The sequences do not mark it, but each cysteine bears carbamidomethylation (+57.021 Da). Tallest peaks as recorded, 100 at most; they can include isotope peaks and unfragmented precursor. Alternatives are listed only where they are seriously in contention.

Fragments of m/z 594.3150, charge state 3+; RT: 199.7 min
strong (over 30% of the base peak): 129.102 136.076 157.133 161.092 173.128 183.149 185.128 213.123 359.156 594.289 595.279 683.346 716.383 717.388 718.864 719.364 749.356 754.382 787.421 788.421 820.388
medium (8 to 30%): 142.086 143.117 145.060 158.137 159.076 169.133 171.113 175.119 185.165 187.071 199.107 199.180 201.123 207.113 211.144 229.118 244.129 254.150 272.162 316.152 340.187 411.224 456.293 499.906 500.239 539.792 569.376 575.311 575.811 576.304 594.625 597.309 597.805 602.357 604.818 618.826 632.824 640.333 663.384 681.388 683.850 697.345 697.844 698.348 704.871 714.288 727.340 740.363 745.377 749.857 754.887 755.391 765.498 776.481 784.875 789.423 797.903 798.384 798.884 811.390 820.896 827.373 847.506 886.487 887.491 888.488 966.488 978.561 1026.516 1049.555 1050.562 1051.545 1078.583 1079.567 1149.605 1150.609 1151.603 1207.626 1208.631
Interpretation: SGVDPEELKAPIEAALAA - confident
Chemical formula: C78H129N19O28 | Calculated mass: 1779.9254 Da | Mass error: -1.3 ppm | Matched intensity: 19% | Cleavages seen: 11 of 17 | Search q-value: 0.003 | Stretches of unproven order: S1-G2, P5-E7, K9-A10, P11-I12
Ion assignments:
161.092	y2+
718.864	b14++
683.346	b13++
359.156	b4+
754.382	b15++
719.364	b14++ M+1
683.850	b13++ M+1
754.887	b15++ M+1
244.129	b3+
827.373	b8+
714.288	b7+
1026.516	b10+
145.060	b2+
745.377	b15-H2O++
618.826	b12++
755.391	b15++ M+2
Another precursor seems to contribute: ALSIDAGTYVAGFSHLR, charge 3, m/z 593.31; its peaks: y1+ 175.119, b2+ 185.128, b3+ 272.162, y6+ 716.383, y7+ 787.421, y8+ 886.487, y9+ 1049.555, y11+ 1207.626

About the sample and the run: Sample details: organism: Synechococcus; treatment: uninfected. Peptides were produced with trypsin as the protease. Spectra from Q Exactive, fragmentation method HCD.